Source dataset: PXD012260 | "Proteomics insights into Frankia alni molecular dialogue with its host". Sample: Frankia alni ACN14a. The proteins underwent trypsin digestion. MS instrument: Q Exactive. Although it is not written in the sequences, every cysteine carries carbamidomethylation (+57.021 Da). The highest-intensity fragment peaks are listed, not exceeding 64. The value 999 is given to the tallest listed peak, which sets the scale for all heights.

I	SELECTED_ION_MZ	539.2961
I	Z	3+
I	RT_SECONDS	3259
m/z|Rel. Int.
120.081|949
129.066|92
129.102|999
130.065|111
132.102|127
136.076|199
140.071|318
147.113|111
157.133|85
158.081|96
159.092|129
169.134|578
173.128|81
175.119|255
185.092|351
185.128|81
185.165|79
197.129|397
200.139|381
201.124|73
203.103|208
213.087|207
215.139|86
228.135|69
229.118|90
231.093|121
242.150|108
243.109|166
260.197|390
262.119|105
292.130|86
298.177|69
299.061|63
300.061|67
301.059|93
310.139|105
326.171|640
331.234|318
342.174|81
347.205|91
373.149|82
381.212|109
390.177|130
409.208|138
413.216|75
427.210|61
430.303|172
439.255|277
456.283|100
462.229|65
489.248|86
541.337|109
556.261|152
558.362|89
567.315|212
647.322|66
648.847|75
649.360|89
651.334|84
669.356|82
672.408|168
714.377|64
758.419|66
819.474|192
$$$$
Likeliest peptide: ETPVELQFNQVAKI
Confidence: 99%
Mods: none | Monoisotopic mass: 1614.8617 Da | Precursor error: +2.9 ppm | Cleavages seen: 8 of 13 | From protein: Transcription termination/antitermination protein NusG (nusG, Q0RRT7) | Precursor neutral mass: 1614.866 Da | Stretches of unproven order: E1-E5, L6-Q7
Ion assignments:
immonium F: 120.081
y1: 132.102
a2: 203.103
b2-H2O: 213.087
y2: 260.197
internal-TPV: 298.177
b3-H2O: 310.139
internal-PVE: 326.171
y3: 331.234
internal-QFN: 390.177
b4-H2O: 409.208
internal-NQVA: 413.216
y4: 430.303
internal-PVEL: 439.255
internal-FNQV: 489.248
y5-NH3: 541.337
b5: 556.261
y5: 558.362
internal-PVELQ: 567.315
b6-H2O: 651.334
y6: 672.408
y7: 819.474